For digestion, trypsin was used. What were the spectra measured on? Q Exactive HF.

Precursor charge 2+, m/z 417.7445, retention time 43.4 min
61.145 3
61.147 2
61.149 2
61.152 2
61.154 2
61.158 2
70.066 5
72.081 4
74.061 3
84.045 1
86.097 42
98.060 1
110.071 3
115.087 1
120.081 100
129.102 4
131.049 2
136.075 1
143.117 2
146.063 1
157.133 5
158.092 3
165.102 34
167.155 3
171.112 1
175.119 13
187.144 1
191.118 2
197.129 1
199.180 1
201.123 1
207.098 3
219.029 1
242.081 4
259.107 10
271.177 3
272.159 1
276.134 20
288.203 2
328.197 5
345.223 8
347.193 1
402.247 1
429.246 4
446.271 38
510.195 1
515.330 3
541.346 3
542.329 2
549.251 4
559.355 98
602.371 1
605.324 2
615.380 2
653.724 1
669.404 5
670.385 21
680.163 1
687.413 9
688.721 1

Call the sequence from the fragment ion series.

The precursor at m/z 417.7445 with charge 2+ has a neutral mass of 833.474 Da.

y-ion ladder, read starting at the C-terminus, from H2O plus a proton (19.018):
y1 175.119: +156.101 = R
y2 288.203: +113.084 = L/I
y3 345.223: +57.020 = G
y4 446.271: +101.048 = T
y5 559.355: +113.084 = L/I
y6 687.413: +128.058 = Q
End of the y ladder to MH+: 147.07 = F

The matched sequence, FQITGIR, has a theoretical mass of 833.476 Da. These steps cannot tell L from I.

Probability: 0.99
Annotation:
120.081 imm. F
559.355 y5
86.097 imm. L/I
446.271 y4
670.385 y6-NH3
276.134 b2
175.119 y1
259.107 b2-NH3
687.413 y6
345.223 y3
669.404 y6-H2O
328.197 y3-NH3
429.246 y4-NH3
158.092 y1-NH3
74.061 imm. T
271.177 y2-NH3
541.346 y5-H2O
143.117 internal GI-CO
288.203 y2
542.329 y5-NH3
84.045 imm. Q-NH3
272.159 internal ITG
171.112 internal GI